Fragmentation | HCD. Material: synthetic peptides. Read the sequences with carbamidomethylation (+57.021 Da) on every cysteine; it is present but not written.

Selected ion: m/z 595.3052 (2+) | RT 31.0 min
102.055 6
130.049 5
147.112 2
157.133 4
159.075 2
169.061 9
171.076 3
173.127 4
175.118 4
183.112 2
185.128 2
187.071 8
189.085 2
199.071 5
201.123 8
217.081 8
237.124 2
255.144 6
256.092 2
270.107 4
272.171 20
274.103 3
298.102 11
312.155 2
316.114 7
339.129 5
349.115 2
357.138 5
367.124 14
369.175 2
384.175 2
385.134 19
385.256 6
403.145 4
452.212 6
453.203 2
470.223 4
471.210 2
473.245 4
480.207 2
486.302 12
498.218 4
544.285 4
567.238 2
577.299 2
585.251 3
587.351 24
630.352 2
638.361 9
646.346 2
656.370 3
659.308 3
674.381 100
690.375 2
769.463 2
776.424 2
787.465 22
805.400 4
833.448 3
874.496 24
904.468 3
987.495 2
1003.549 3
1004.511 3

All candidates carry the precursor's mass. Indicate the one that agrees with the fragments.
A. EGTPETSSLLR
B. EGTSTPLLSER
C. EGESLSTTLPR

Choice C (EGESLSTTLPR).

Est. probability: 99%
Ions assigned:
a1 102.055
a2 159.075
b2-H2O 169.061
ST-H2O internal 171.076
SL-CO internal 173.127
y1 175.118
SL-H2O internal 183.112
b2 187.071
ST internal 189.085
ES-H2O internal 199.071
SL internal 201.123
ES internal 217.081
y2-NH3 255.144
GES-H2O internal 256.092
y2 272.171
GES internal 274.103
b3-H2O 298.102
b3 316.114
b4-H2O 385.134
y3 385.256
b4 403.145
y4 486.302
b5-H2O 498.218
b6-H2O 585.251
y5 587.351
y6-H2O 656.370
y6 674.381
y7 787.465
y8 874.496